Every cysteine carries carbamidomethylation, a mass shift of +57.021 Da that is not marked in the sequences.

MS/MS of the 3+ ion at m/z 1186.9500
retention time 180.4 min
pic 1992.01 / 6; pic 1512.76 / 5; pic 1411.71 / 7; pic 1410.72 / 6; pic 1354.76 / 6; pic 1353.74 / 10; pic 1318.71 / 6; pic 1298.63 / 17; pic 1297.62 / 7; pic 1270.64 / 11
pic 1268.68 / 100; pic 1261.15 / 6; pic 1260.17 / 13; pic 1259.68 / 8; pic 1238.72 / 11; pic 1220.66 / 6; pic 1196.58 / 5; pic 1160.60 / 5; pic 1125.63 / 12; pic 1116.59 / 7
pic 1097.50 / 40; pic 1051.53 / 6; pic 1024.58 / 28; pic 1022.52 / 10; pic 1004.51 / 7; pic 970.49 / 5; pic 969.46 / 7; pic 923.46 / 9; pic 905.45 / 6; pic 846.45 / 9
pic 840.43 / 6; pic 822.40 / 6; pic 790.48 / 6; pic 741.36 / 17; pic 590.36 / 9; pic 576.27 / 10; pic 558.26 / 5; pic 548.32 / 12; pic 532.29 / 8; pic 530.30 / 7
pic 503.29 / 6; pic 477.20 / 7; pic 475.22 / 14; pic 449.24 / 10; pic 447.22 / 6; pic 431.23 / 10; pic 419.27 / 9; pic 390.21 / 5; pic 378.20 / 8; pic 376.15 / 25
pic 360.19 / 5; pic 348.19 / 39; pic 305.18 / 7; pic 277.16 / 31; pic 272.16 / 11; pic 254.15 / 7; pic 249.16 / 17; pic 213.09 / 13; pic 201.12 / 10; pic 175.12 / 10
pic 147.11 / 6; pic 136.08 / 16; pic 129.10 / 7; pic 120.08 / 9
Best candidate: YLAVTPDYVPPLGNFDVETLDITPHTVTAISAK at M+1
Probability correct: 90%
Theoretical neutral mass: 3556.8341 Da
Matched intensity: 61%
From protein: Fanconi anemia group D2 protein (FANCD2, Q9BXW9)
Annotated peaks: 147.11 (y1), 305.18 (y3), 590.36 (y6), 790.48 (y8), 1024.58 (y10), 1125.63 (y11), 1238.72 (y12), 1353.74 (y13), 1268.68 (y24²⁺), 277.16 (b2), 348.19 (b3), 548.32 (b5), 923.46 (b8), 1022.52 (b9), 129.10 (y1-H2O), 201.12 (y2-NH3), 1259.68 (y24-H2O²⁺), 1260.17 (y24-NH3²⁺), 530.30 (b5-H2O), 905.45 (b8-H2O), 1004.51 (b9-H2O), 249.16 (a2), 213.09 (int PD), 254.15 (int AVT-H2O), 272.16 (int AVT), 360.19 (int YVP), 376.15 (int PDY), 475.22 (int PDYV), 120.08 (immonium F), 136.08 (immonium Y)

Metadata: This sample is of Homo sapiens origin. Sample conditions: run type: fraction series; strain: HEK293; material: cells; dose: 250 µg peptide; fraction: 02. The sample was digested using trypsin. Which fragmentation method? HCD.